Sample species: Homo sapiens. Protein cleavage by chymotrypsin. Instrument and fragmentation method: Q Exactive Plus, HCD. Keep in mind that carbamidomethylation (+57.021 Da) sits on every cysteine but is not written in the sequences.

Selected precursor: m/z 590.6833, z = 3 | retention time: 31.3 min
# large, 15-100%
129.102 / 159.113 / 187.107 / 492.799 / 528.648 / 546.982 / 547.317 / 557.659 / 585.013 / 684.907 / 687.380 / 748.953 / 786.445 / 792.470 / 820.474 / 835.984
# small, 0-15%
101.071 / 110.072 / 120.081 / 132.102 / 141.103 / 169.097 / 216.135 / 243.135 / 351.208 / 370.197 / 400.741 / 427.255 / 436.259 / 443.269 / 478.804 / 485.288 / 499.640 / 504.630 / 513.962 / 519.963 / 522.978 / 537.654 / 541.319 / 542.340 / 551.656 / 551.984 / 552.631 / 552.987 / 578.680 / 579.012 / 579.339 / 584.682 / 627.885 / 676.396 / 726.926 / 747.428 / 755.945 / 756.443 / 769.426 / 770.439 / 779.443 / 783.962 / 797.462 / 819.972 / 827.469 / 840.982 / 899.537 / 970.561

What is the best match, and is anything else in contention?
VSSKNRKAIVERAAQL
Confidence: 0.99

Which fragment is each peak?
101.07 = Imm-Q, 132.10 = y1, 159.11 = a2, 169.10 = b2-H2O, 187.11 = b2, 216.14 = internal SK, 243.14 = y2-NH3, 400.74 = b7++, 427.26 = b8-H2O++, 436.26 = b8++, 492.80 = b9++, 499.64 = y13+++, 528.65 = y14+++, 542.34 = b10++, 557.66 = y15+++, 584.68 = parent-H2O+++, 585.01 = parent-NH3+++, 627.89 = y11++, 676.40 = b12-NH3++, 684.91 = b12++, 687.38 = y6, 747.43 = b14-NH3++, 748.95 = y13++, 755.95 = b14++, 756.44 = b14++ 13C, 769.43 = y7-NH3, 783.96 = y14-NH3++, 786.45 = y7, 792.47 = y14++, 819.97 = b15++, 820.47 = b15++ 13C, 827.47 = y15-NH3++, 835.98 = y15++, 899.54 = y8, 970.56 = y9